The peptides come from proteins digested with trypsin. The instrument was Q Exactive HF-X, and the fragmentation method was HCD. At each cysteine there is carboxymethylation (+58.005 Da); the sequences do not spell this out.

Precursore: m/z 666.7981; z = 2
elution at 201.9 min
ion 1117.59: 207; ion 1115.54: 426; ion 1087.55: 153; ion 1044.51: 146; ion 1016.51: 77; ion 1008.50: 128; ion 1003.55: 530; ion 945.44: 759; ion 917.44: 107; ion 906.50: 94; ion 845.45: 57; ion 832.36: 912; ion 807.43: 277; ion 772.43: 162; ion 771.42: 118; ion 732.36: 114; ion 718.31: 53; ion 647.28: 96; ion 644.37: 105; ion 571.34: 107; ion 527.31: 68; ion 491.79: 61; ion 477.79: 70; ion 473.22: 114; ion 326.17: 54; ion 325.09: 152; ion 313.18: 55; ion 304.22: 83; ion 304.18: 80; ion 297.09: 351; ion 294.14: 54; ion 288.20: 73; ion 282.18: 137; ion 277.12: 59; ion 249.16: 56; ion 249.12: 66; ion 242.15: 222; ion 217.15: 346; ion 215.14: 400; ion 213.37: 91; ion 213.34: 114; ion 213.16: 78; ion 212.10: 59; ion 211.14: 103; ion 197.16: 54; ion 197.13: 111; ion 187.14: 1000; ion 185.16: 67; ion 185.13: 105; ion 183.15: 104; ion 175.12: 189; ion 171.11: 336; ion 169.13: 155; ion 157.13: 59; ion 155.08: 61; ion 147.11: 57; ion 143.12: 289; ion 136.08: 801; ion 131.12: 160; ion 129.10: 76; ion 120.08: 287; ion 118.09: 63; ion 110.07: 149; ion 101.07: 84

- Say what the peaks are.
  147.11 -> y1+ +K | 571.34 -> y5+ | 732.36 -> y6+ +C | 845.45 -> y7+ +I | 1008.50 -> y8+ +Y | 325.09 -> b2+ +YC | 129.10 -> y1-H2O+ | 297.09 -> a2+ | 136.08 -> imm(Y)

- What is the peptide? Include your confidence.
  1. YCYICPDIVK (very strong, 99%)
Likely co-fragmented peptide: TLNPVYNEILR/2 at m/z 666.37, with 175.12 -> y1+ | 215.14 -> b2+ | 288.20 -> y2+ | 644.37 -> y5+ | 807.43 -> y6+ | 906.50 -> y7+ | 1003.55 -> y8+